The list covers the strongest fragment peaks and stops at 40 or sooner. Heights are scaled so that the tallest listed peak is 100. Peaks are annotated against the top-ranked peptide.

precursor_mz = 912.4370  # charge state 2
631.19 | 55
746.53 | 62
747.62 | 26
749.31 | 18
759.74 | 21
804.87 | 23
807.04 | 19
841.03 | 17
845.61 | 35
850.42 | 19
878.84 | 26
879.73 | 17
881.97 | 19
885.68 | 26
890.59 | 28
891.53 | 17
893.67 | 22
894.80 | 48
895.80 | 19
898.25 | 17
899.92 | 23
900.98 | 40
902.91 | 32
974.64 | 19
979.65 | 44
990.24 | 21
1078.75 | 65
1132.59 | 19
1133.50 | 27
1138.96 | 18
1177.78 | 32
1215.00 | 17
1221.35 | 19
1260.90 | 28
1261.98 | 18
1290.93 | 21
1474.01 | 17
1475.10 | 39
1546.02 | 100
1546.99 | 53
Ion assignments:
850.42,y8
979.65,y9
1078.75,y10
1177.78,y11
1290.93,y12
746.53,b7
845.61,b8
974.64,b9
1260.90,b12
1475.10,b14
1546.02,b15
747.62,b7 isotope
1261.98,b12 isotope
1546.99,b15 isotope
Hits: {"GDPTYLVVENDGTLAPY": "very high"}
Modifications: none | Elemental formula: C82H122N18O29 | Calculated monoisotopic mass: 1822.8625 Da | Precursor mass error: -1.7 ppm | Share of listed intensity explained: 47% | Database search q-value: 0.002 | Precursor neutral mass: 1822.859 Da | Specificity: one end was not made by the enzyme | Order not shown by the fragments: G1-Y5, N10-G12, T13-L14, P16-Y17

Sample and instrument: Sample origin: Selaginella moellendorffii. Recorded for this sample: run type: fraction series; material: green tissue; extract: native protein extract, size exclusion chromatography; fraction: SEC fraction 06. Proteolysis was carried out with trypsin. MS used: Orbitrap Fusion Lumos. The fragment scans are low resolution (about ±0.5 m/z).